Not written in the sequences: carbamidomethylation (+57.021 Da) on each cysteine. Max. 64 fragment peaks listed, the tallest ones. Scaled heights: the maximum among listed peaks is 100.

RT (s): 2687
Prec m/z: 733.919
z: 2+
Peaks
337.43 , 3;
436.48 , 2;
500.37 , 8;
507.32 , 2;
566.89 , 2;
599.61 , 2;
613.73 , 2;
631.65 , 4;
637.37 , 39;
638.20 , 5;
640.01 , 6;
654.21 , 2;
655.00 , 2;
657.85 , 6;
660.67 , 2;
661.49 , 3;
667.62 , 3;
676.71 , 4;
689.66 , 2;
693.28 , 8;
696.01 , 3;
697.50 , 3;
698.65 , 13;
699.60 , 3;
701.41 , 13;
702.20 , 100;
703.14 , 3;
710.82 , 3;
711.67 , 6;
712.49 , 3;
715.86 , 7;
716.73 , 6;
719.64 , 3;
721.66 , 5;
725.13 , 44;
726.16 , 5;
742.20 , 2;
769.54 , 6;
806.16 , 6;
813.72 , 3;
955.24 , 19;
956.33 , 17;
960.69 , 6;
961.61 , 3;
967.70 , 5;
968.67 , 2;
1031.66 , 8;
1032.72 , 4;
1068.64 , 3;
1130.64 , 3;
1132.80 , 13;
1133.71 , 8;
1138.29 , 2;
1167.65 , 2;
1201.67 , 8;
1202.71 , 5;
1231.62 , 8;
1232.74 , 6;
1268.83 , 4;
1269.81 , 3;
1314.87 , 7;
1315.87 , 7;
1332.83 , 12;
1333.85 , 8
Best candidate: K[+6.0201]TVTAM[+15.9949]DVVYALK[+6.0201]
Confidence: confident
Lower-ranked matches: nothing close
Formula: C53[13C]12H111N15O20S | Share of listed intensity explained: 43% | Taxon: Homo sapiens | Precursor neutral mass: 1465.823 Da | Stretches of unproven order: T2-V3, L12-K13
Peaks accounted for: precursor-H2O^2 at 725.13 | b6-NH3 at 637.37 | y6 at 698.65 | y10 at 1132.80 | y12 at 1332.83 | y9 at 1031.66 | y4 at 500.37 | y12 M+1 at 1333.85 | b11 at 1201.67 | y10 M+1 at 1133.71 | y12-NH3 at 1315.87 | y8 at 960.69 | b7 at 769.54 | b6-NH3 M+1 at 638.20 | b11 M+1 at 1202.71 | b9 at 967.70 | y9 M+1 at 1032.72 | y7 at 813.72 | b10 at 1130.64 | y6 M+1 at 699.60 | y3 at 337.43 | y8 M+1 at 961.61 | y5 at 599.61 | b9 M+1 at 968.67 | b4 at 436.48

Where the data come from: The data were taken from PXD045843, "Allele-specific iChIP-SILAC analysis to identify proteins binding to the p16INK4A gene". Organism of origin: Homo sapiens. Sample details: strain: HCT116; material: cells; treatment: anti-FLAG immunoprecipitation (iChIP of p16INK4A locus). Proteins were cut into peptides with trypsin. The instrument was LTQ Orbitrap Velos, and the fragmentation method was CID. Expect fragment mass errors of up to 0.5 m/z.